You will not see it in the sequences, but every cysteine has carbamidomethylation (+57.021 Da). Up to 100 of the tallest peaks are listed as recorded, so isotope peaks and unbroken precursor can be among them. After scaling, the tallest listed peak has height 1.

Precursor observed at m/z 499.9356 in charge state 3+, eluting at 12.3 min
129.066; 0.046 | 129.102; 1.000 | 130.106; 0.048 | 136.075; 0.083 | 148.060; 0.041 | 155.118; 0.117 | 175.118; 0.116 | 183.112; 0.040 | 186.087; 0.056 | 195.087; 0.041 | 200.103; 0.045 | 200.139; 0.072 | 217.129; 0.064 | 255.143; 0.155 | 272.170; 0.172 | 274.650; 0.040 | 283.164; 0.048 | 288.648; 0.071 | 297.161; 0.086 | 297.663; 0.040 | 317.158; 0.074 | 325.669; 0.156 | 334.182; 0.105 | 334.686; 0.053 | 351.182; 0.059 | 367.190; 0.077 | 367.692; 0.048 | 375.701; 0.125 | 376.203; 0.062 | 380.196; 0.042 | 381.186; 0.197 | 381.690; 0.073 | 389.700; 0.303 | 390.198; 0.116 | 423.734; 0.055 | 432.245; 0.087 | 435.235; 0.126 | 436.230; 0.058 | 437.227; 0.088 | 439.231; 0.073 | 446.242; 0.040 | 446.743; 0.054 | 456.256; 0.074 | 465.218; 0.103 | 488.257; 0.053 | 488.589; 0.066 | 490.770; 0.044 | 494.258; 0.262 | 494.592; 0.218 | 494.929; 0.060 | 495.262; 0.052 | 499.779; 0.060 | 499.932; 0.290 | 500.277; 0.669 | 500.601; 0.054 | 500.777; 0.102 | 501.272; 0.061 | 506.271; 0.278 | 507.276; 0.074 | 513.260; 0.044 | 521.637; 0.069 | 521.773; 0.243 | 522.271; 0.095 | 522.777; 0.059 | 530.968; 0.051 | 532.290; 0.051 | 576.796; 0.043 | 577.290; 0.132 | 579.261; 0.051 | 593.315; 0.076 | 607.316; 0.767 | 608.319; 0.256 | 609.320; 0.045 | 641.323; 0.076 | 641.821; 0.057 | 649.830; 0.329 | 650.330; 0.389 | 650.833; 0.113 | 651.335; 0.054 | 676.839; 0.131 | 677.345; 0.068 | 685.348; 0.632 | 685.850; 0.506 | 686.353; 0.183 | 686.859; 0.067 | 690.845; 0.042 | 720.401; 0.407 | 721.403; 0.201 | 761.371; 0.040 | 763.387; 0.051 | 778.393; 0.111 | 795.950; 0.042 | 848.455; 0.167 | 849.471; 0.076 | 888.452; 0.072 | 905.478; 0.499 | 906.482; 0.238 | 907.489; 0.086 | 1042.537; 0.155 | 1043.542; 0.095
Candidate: KAGAQHGQITAYPR, firm
PTMs: none | Elemental formula: C65H104N22O19 | Precursor mass error: +0.1 ppm | Explained intensity: 72% | Order not shown by the fragments: G3-Q5
Peak identities:
  607.316 y5
  685.348 y13++
  685.850 y13++ 13C
  905.478 y8
  720.401 y6
  650.330 b7
  649.830 y12++
  389.700 b8++
  499.932 prec+++
  506.271 y4
  494.258 prec-NH3+++
  608.319 y5 13C
  521.773 y9++
  906.482 y8 13C
  494.592 prec-NH3+++ 13C
  721.403 y6 13C
  381.186 b8-NH3++
  686.353 y13++ 13C2
  272.170 y2
  848.455 y7
  325.669 b7++
  255.143 y2-NH3
  1042.537 y9
  577.290 y10-NH3++
  676.839 y13-NH3++
  435.235 y3
  175.118 y1
  390.198 b8++ 13C
  778.393 b8
  522.271 y9++ 13C
  1043.542 y9 13C
  297.161 b6++
  907.489 y8 13C2
  136.075 imm(Y)
  593.315 b6
  641.323 y12-NH3++
  456.256 b5
  507.276 y4 13C
  317.158 b7-NH3++
  381.690 b8-NH3++ 13C
  439.231 b5-NH3
  888.452 y8-NH3
  200.139 b2
  288.648 b6-NH3++
  677.345 y13-NH3++ 13C
  686.859 y13++ 13C3
  494.929 prec-NH3+++ 13C2
  522.777 y9++ 13C2
  436.230 int HGQI
  641.821 y12-NH3++ 13C
  186.087 int GQ
  651.335 b7 13C
  488.257 b10-NH3++
  495.262 prec-NH3+++ 13C3
  532.290 b11++
  129.066 int AG
  609.320 y5 13C2
  200.103 int AQ
  513.260 y9-NH3++
  576.796 y10-H2O++
  195.087 int HG
  761.371 b8-NH3
  297.663 b6++ 13C
  446.242 b9++
  183.112 b2-NH3

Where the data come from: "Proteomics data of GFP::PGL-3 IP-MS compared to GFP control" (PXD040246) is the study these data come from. Source species: Caenorhabditis elegans. enzyme=trypsin. Acquisition: HCD on Orbitrap Exploris 480.